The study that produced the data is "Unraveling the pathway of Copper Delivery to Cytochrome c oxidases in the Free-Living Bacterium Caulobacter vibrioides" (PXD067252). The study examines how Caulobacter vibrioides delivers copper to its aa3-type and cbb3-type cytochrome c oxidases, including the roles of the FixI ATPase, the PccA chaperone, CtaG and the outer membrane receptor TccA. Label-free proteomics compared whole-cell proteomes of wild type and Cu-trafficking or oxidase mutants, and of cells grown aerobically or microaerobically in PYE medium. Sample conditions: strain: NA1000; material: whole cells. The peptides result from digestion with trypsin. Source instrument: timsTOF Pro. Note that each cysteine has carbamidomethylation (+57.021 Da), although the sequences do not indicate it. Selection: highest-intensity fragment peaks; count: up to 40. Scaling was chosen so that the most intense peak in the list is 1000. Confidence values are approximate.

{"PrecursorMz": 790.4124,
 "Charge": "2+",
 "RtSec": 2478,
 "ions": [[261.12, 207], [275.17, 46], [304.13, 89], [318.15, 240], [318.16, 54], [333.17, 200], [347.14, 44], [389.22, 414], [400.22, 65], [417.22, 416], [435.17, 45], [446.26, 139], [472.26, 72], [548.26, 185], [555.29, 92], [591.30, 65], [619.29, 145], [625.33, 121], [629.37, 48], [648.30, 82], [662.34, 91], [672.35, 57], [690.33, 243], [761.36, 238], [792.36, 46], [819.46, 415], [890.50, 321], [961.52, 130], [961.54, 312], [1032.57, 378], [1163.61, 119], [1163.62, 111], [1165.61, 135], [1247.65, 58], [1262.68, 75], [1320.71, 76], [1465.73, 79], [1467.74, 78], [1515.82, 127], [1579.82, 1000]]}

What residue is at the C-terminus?
Lysine (K).

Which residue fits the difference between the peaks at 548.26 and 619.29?
Here the gap is 71.03, a match for alanine (A) with its residue mass of 71.04.

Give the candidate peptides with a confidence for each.
LM[Oxidation]GVMAAAPYLLEGK - almost certain, 99%

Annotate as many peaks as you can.
1579.82 [prec]; 417.22 [b_4]; 819.46 [y_7]; 389.22 [a_4]; 1032.57 [y_10]; 890.50 [y_8]; 961.54 [y_9]; 690.33 [b_7]; 318.15 [b_3]; 761.36 [b_8]; 261.12 [b_2]; 333.17 [y_3]; 548.26 [b_5]; 619.29 [b_6]; 446.26 [y_4]; 1163.62 [y_11]; 555.29 [b_6-CH4SO]; 662.34 [a_7]; 304.13 [internal-M[Oxidation]GV]; 1262.68 [y_12]; 472.26 [y_9-H2O^2+]; 591.30 [a_6]; 1247.65 [b_12]; 435.17 [internal-M[Oxidation]GVM]

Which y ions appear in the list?
y3, y4, y7, y8, y9, y10, y11 and y12.